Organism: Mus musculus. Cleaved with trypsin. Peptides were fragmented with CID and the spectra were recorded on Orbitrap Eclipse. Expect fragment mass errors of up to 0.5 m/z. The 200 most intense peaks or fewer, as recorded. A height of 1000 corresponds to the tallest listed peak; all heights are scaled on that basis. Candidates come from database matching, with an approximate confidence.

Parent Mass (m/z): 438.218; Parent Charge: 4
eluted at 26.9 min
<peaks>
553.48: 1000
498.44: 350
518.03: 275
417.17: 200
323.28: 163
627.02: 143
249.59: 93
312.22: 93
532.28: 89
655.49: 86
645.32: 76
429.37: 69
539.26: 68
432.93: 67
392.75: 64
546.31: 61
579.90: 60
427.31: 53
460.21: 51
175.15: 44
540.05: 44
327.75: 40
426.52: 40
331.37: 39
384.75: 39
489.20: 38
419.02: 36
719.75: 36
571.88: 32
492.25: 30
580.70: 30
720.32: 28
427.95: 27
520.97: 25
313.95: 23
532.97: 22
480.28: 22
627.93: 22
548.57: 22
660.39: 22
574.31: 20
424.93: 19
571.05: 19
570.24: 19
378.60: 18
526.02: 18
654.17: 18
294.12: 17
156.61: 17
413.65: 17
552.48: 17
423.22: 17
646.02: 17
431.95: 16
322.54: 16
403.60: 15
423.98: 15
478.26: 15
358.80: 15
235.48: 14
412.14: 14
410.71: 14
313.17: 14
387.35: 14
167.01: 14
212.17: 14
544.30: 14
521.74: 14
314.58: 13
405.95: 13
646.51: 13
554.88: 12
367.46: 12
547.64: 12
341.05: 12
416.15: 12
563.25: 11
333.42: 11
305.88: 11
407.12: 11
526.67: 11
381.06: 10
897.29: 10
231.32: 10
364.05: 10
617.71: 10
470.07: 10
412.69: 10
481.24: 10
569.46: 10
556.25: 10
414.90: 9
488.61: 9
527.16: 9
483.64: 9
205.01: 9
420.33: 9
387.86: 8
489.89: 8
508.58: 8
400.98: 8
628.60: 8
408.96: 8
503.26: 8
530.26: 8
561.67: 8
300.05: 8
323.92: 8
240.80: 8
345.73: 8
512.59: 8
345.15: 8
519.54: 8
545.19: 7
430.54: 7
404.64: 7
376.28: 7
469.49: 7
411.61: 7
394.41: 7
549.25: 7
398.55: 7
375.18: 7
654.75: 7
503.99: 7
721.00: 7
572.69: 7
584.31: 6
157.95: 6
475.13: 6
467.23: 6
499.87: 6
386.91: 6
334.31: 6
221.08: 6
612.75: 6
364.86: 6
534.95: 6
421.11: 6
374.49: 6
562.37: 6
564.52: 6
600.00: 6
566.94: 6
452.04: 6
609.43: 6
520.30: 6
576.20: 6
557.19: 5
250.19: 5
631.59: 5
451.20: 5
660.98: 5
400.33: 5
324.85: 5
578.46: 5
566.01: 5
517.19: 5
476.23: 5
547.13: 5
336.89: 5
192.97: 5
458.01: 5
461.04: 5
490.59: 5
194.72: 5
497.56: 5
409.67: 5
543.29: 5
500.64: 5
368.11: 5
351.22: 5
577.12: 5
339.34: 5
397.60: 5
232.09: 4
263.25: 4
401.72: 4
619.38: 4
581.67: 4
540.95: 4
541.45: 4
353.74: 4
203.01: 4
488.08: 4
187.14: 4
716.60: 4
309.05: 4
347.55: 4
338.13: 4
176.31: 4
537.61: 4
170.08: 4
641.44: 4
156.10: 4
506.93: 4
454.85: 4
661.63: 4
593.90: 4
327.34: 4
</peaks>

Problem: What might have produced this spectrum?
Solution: [+304.2071]-REEEEGAFGEHR - 0.99

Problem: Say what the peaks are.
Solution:
- 175.15: y1
- 249.59: y4++
- 312.22: y2
- 323.28: y5++
- 498.44: y4
- 518.03: b6++
- 553.48: b7++
- 627.02: b8++
- 655.49: b9++

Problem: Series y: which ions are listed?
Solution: y1, y2, y4 and y5.

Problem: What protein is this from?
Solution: Microtubule-associated protein 2 (Map2, P20357), residues 51 to 62.